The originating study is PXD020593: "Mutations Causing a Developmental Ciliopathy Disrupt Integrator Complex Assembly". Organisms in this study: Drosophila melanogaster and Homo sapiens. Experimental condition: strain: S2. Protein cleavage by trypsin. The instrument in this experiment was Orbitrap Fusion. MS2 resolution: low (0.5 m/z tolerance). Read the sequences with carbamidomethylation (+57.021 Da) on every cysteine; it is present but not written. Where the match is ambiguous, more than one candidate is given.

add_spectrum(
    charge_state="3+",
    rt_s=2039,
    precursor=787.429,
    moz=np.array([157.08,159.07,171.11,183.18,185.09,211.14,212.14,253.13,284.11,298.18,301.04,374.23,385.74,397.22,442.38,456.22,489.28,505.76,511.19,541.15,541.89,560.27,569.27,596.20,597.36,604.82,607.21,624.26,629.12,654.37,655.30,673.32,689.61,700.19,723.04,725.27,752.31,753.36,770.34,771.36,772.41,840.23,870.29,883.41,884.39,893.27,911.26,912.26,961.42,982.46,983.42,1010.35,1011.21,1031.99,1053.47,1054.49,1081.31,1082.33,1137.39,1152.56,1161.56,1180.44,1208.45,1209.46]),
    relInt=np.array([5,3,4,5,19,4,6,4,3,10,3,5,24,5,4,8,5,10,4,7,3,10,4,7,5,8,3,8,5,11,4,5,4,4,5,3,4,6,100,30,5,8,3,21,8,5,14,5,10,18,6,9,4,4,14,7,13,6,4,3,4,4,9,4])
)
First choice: ALIPNPSAEEDAVAVIPLADNLK - firm, 99%
Theoretical neutral mass: 2359.2635 Da | Matched intensity: 61% | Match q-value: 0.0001 | Protein match: Blanks (blanks, Q9VRL8) | Location: 22-44 | Species: Drosophila melanogaster
Fragment ions: 157.08 -> a2 | 185.09 -> b2 | 298.18 -> b3 | 374.23 -> y3 | 385.74 -> y7++ | 489.28 -> y4 | 560.27 -> y5 | 569.27 -> b11++ | 604.82 -> b12++ | 654.37 -> b13++ | 673.32 -> y6 | 752.31 -> y7-H2O | 753.36 -> y7-NH3 | 770.34 -> y7 | 771.36 -> y7 13C | 883.41 -> y8 | 884.39 -> y8 13C | 982.46 -> y9 | 1031.99 -> y20++ | 1053.47 -> y10 | 1054.49 -> y10 13C | 1137.39 -> b11 | 1152.56 -> y11 | 1208.45 -> b12 | 1209.46 -> b12 13C